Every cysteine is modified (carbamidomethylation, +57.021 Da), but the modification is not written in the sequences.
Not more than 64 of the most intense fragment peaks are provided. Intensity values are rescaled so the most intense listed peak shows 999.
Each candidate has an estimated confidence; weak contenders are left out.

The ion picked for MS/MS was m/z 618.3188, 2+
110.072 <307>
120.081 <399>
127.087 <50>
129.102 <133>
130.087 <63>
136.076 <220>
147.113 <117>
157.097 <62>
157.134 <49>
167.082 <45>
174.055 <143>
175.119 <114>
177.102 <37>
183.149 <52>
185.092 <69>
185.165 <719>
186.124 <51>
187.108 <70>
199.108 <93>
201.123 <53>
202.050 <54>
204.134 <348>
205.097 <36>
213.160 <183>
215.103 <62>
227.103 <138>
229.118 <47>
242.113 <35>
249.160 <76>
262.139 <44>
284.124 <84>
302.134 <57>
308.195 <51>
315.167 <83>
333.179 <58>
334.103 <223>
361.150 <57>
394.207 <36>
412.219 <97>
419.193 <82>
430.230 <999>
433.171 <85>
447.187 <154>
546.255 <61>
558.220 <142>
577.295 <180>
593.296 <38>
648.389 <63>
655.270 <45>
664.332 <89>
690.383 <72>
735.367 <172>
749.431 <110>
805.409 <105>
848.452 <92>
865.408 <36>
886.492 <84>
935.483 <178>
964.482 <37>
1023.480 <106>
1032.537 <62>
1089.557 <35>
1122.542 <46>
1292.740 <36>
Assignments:
mz,ion
147.113,y1 +K
204.134,y2 +G
333.179,y3 +E
430.230,y4 +P
577.295,y5 +F
690.383,y6 +L
805.409,y7 +D
1023.480,y8 +W[+31.9898]
1122.542,y9 +V
213.160,b2 +IV
546.255,b4 +W[+31.9898]D
129.102,y1-18
130.087,y1-17
186.124,y2-18
187.108,y2-17
315.167,y3-18
412.219,y4-18
394.207,y7-18^2+
185.165,a2
199.108,PE-28 internal
201.123,DL-28 internal
227.103,PE internal
229.118,DL internal
284.124,PEG internal
334.103,W[+31.9898]D internal
433.171,VW[+31.9898]D internal
447.187,W[+31.9898]DL internal
120.081,Imm-F
Rank 1: IVW[+31.9898]DLFPEGK
Confidence in the match: 90%
Mods: dioxidation on W3
Elemental formula: C59H86N12O17
Theoretical neutral mass: 1234.6234 Da
Cleavages seen: 9 of 9
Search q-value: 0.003
Measured neutral mass: 1234.623 Da

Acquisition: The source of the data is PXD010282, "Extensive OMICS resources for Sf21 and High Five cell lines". The study covers Spodoptera frugiperda and Trichoplusia ni. Sample conditions: strain: Sf21; material: cells; extract: tryptic peptides, high pH reversed-phase prefractionated; method: MaxQuant Andromeda peak list, HCD FTMS. enzyme=trypsin. Note that fragments of known charge are reported as if singly charged.